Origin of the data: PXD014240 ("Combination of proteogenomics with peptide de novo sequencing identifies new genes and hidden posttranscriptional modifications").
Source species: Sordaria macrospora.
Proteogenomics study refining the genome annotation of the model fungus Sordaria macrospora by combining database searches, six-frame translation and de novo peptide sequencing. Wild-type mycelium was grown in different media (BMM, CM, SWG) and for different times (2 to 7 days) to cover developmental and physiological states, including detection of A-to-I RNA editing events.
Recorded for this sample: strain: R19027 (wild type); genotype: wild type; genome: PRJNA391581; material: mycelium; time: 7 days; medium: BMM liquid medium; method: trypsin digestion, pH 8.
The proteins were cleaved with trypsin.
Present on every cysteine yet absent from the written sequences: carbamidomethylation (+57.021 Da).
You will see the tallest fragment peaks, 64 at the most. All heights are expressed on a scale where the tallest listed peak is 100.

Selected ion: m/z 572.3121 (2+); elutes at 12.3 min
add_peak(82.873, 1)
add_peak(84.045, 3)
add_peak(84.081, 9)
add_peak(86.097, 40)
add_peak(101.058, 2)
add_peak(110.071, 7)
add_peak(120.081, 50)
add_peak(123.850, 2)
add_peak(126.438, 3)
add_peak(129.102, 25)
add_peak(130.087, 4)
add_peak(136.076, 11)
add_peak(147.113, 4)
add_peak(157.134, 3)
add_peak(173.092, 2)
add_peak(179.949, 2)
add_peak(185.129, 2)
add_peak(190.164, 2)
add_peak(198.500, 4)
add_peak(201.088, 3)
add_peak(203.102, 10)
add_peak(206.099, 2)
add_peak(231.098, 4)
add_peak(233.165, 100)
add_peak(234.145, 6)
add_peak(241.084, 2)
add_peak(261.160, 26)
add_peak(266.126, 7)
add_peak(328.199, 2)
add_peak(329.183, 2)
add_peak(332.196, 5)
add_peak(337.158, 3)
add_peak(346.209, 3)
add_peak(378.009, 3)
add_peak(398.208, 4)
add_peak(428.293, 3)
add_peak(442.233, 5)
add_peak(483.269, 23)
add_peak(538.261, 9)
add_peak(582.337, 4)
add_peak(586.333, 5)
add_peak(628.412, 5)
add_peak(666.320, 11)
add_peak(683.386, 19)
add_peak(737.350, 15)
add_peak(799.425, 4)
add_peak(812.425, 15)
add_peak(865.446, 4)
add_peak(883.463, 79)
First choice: FIAETVHQAK (confidence 0.99)
Theoretical neutral mass: 1142.6084 Da
Mass error: +1.1 ppm
Intensity explained: 83%
Backbone bonds with an ion: 7 of 9
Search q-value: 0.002
Protein: Glutathione reductase (SMACR_04094, A0A8S8ZM05)
Observed mass: 1142.610 Da
Order not fixed by the main ion series: F1-I2, Q8-A9
Peak identities:
84.045 immonium E-H2O
84.081 immonium K-NH3
86.097 immonium L/I
110.071 immonium H
120.081 immonium F
129.102 y1-H2O
130.087 y1-NH3
147.113 y1
157.134 int(IA-CO)
173.092 int(AE-CO)
185.129 int(IA)
201.088 int(AE)
203.102 int(ET-CO)
231.098 int(ET)
233.165 a2
261.160 b2
266.126 int(HQ)
328.199 y3-H2O
329.183 y3-NH3
332.196 b3
346.209 y3
398.208 y7-NH3²⁺
442.233 y8²⁺
483.269 y4
582.337 y5
683.386 y6
812.425 y7
865.446 y8-H2O
883.463 y8